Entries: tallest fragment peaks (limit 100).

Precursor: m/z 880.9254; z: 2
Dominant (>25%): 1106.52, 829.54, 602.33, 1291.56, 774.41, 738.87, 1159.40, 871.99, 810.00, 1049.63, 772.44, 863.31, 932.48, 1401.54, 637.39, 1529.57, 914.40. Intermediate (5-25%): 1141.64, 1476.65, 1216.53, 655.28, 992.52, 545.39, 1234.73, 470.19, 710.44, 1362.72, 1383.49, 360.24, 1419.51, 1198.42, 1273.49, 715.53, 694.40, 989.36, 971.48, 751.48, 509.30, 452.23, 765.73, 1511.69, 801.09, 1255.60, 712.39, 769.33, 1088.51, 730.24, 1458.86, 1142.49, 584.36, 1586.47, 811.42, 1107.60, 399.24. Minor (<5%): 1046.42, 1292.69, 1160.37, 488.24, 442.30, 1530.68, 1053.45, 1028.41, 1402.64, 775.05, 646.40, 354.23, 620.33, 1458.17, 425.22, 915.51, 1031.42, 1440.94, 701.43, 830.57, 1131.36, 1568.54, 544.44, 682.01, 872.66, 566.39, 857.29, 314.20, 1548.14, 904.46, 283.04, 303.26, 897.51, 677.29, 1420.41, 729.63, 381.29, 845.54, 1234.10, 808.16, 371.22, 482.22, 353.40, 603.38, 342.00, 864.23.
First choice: AAAAGGAGQGGYGGLGGQGAGR
Confidence in the match: secure, 99%
Alternatives: none in contention
Modified residues: none
Chemical formula: C71H113N27O26
Calculated monoisotopic mass: 1759.8350 Da
Mass error: +0.7 ppm
Intensity explained: 83%
Bond coverage: 20 of 21
Fragment annotation: 303.26 [y3] | 360.24 [y4] | 488.24 [y5] | 545.39 [y6] | 602.33 [y7] | 715.53 [y8] | 772.44 [y9] | 829.54 [y10] | 992.52 [y11] | 1049.63 [y12] | 1106.52 [y13] | 1234.73 [y14] | 1291.56 [y15] | 646.40 [y15²⁺] | 1362.72 [y16] | 682.01 [y16²⁺] | 710.44 [y17²⁺] | 1476.65 [y18] | 738.87 [y18²⁺] | 774.41 [y19²⁺] | 810.00 [y20²⁺] | 845.54 [y21²⁺] | 399.24 [b6] | 470.19 [b7] | 655.28 [b9] | 712.39 [b10] | 769.33 [b11] | 932.48 [b12] | 989.36 [b13] | 1046.42 [b14] | 1159.40 [b15] | 1216.53 [b16] | 1273.49 [b17] | 1401.54 [b18] | 1529.57 [b20] | 584.36 [y7-H2O] | 811.42 [y10-H2O] | 1088.51 [y13-H2O] | 381.29 [b6-H2O] | 452.23 [b7-H2O] | 509.30 [b8-H2O] | 637.39 [b9-H2O] | 694.40 [b10-H2O] | 914.40 [b12-H2O] | 971.48 [b13-H2O] | 1028.41 [b14-H2O] | 1255.60 [b17-H2O] | 1511.69 [b20-H2O] | 314.20 [a5] | 371.22 [a6] | 442.30 [a7] | 904.46 [a12] | 871.99 [precursor-H2O²⁺] | 603.38 [y7 isotope] | 830.57 [y10 isotope] | 1107.60 [y13 isotope] | 1160.37 [b15 isotope] | 1292.69 [y15 isotope]

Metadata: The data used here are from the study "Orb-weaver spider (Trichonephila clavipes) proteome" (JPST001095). This one is from Trichonephila clavipes. Proteins were subjected to digestion with trypsin. These spectra were measured on LTQ Orbitrap. MS2 resolution: low (0.5 m/z tolerance).